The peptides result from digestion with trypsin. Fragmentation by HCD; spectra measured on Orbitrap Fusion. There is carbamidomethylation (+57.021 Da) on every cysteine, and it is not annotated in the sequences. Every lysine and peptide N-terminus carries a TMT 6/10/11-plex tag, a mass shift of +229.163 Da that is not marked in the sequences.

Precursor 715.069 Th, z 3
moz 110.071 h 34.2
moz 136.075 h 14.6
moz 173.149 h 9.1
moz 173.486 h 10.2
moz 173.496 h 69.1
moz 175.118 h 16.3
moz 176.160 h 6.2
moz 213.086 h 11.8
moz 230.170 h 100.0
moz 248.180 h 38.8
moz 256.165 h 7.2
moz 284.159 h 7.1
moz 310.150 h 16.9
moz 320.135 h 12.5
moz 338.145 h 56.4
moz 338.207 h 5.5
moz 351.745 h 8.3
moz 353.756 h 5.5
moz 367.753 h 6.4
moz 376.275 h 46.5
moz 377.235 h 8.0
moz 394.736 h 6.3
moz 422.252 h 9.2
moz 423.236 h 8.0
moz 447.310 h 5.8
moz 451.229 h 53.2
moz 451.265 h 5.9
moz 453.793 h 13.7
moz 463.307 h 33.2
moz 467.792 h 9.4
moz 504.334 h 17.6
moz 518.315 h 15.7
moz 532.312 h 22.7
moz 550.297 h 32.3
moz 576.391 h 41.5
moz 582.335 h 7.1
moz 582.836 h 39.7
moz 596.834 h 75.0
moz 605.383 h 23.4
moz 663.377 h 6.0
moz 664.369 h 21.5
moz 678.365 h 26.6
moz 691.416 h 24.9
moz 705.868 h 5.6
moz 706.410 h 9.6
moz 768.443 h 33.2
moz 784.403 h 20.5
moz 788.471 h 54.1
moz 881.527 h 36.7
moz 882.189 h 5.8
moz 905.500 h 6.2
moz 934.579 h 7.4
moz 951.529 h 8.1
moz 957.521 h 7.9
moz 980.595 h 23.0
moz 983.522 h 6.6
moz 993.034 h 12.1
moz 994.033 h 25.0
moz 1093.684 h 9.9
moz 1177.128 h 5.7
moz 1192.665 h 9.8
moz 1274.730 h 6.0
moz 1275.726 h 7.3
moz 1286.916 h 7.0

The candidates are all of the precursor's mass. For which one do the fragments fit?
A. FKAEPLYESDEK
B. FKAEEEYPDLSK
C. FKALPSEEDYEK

B, that is, FKAEEEYPDLSK. Totals of matched b and y ions: 5 for A, 16 for B and 3 for C.

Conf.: 0.99
Marked peaks: 136.075 = Y immonium, 230.170 = whole tag, 367.753 = b2(2+), 376.275 = y1, 377.235 = b1, 394.736 = y5(2+), 463.307 = y2, 467.792 = b4(2+), 532.312 = b5(2+), 576.391 = y3, 596.834 = b6(2+), 678.365 = b7(2+), 691.416 = y4, 784.403 = b9(2+), 788.471 = y5, 934.579 = b4, 951.529 = y6, 1192.665 = b6